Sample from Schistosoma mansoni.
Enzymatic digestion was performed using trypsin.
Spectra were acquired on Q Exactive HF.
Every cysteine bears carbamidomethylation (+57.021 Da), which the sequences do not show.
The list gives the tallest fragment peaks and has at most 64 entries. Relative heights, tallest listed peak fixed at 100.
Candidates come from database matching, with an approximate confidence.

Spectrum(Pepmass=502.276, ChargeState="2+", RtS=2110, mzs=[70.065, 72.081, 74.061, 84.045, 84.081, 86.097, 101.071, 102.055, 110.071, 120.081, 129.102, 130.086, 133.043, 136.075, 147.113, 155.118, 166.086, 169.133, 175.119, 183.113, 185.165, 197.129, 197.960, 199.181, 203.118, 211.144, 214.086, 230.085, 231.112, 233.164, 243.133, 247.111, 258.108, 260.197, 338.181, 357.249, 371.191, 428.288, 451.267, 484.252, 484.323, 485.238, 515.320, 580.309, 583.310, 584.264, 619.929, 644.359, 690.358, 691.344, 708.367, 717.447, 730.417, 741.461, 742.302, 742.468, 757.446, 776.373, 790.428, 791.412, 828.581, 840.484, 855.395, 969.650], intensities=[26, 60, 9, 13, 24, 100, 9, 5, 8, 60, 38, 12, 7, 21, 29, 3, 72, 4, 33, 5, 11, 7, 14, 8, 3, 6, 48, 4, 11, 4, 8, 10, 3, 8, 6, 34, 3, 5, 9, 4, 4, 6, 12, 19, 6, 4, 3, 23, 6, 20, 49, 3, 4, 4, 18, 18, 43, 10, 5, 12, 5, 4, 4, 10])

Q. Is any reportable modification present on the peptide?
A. Yes, the peptide carries oxidation on M2.

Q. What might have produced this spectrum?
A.
- VM(ox)LESAPIK, probability 99%

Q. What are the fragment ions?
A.
ion	m/z
y1	147.113
y2	260.197
y3	357.249
y4	428.288
y5	515.320
y6	644.359
y7	757.446
b2	247.111
y1-18	129.102
y1-17	130.086
y8-64	840.484
b2-64	183.113
b6-64	583.310
Imm-P	70.065
Imm-V	72.081
Imm-E-18	84.045
Imm-K-17	84.081
Imm-L/I	86.097
Imm-E	102.055